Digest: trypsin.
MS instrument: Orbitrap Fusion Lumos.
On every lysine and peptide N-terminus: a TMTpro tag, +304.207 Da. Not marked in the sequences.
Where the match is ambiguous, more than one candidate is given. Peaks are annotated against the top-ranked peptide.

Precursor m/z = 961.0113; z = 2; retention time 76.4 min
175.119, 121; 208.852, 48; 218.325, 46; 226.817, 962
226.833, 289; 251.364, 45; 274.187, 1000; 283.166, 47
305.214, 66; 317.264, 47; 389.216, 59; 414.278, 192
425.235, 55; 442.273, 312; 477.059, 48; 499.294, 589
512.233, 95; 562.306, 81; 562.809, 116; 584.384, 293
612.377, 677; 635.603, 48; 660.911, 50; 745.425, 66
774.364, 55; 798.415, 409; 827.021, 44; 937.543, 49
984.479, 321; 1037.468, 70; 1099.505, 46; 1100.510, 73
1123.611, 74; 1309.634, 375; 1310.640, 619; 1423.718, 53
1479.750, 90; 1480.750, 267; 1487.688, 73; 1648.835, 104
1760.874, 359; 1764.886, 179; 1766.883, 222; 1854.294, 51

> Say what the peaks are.
175.119 -> y1 +R, 274.187 -> y2 +V, 389.216 -> y3 +D, 798.415 -> y6 +YVF, 984.479 -> y8 +AD, 1099.505 -> y9 +D, 1309.634 -> y11 +PI, 1479.750 -> y13 +GI, 442.273 -> b1 +H, 499.294 -> b2 +G, 612.377 -> b3 +I, 937.543 -> b6 +PID, 1123.611 -> b8 +AD, 562.306 -> b8^2+, 414.278 -> a1, 584.384 -> a3, 512.233 -> internal PIDAD, 305.214 -> cleaved tag

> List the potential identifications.
HGIPIDADYVFDVR (confidence 0.99)

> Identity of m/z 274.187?
At m/z 274.187: y2, corresponding to the last 2 residues (VR), charge 1+.

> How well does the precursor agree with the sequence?
The deviation from the calculated m/z of 961.0106 is +0.8 ppm.